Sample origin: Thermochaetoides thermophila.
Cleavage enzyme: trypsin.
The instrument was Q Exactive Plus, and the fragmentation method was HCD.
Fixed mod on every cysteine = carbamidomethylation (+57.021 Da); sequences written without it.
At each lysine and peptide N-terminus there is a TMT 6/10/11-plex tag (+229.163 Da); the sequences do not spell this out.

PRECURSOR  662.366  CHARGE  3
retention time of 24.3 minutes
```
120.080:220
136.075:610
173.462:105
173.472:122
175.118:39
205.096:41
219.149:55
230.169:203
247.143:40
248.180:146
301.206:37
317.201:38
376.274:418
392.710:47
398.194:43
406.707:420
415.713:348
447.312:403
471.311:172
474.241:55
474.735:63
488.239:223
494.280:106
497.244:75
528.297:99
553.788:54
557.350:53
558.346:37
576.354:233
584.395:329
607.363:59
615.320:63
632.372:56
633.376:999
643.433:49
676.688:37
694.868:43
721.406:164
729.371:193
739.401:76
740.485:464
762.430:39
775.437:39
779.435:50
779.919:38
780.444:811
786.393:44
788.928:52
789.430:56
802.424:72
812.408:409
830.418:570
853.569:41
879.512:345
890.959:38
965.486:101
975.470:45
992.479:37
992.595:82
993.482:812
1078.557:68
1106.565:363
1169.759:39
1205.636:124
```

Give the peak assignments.
* 376.274 = y1
* 447.312 = y2
* 576.354 = y3
* 633.376 = y4
* 780.444 = y5
* 879.512 = y6
* 992.595 = y7
* 317.201 = b1
* 528.297 = b3
* 729.371 = b5
* 830.418 = b6
* 993.482 = b7
* 1106.565 = b8
* 1205.636 = b9
* 558.346 = y3-H2O
* 762.430 = y5-H2O
* 812.408 = b6-H2O
* 975.470 = b7-H2O
* 802.424 = a6
* 965.486 = a7
* 205.096 = int FG
* 219.149 = int VF-CO
* 247.143 = int VF
* 120.080 = immonium F
* 136.075 = immonium Y
* 230.169 = cleaved tag

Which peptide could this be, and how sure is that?
SPNSNTYIVFGEAK
Assignment confidence: fairly confident, 90%

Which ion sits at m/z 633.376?
Ion y4 is the peak at m/z 633.376: the last 4 residues (GEAK), charge 1+.

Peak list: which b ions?
b1, b3, b5, b6, b7, b8 and b9.

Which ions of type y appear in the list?
y1, y2, y3, y4, y5, y6 and y7.

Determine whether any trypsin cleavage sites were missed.
None present.